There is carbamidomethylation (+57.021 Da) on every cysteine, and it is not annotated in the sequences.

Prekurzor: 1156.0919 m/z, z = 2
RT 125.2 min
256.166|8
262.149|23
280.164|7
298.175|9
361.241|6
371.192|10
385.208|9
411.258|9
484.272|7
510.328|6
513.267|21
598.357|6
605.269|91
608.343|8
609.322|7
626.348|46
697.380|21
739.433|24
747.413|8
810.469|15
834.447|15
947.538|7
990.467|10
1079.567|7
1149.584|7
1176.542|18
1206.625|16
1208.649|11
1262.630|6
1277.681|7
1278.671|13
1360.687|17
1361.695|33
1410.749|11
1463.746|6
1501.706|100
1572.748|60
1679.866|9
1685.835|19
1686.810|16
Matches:
* AAIEQLIAPLDWGNTIPMDSR: firm
Calculated mass: 2310.1678 Da
Mass error: +0.6 ppm
Explained intensity: 71%
Cleavages seen: 10 of 20
Measured neutral mass: 2310.169 Da
Order not fixed by the main ion series: A1-I3, P9-D11, G13-I16, P17-D19, S20-R21
Peaks accounted for: 262.149 [y2], 605.269 [y5], 990.467 [y9], 1176.542 [y10], 1501.706 [y13], 1572.748 [y14], 1685.835 [y15], 256.166 [b3], 385.208 [b4], 513.267 [b5], 626.348 [b6], 739.433 [b7], 810.469 [b8], 608.343 [b6-H2O], 609.322 [b6-NH3], 1361.695 [b13-NH3], 598.357 [a6], 371.192 [int. IEQ], 484.272 [int. IEQL]
Likely co-fragmented peptide: SIGTTSTQKDEIVPSLIVMNAAGAMLSGDTLTLK, charge 3, m/z 1154.94; its peaks: 361.241 [y3], 947.538 [y9], 1277.681 [y13], 1360.687 [b13]

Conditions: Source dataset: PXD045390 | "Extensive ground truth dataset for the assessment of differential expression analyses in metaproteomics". Peptides were generated by digestion with trypsin. Spectra from Orbitrap Exploris 480, fragmentation method HCD.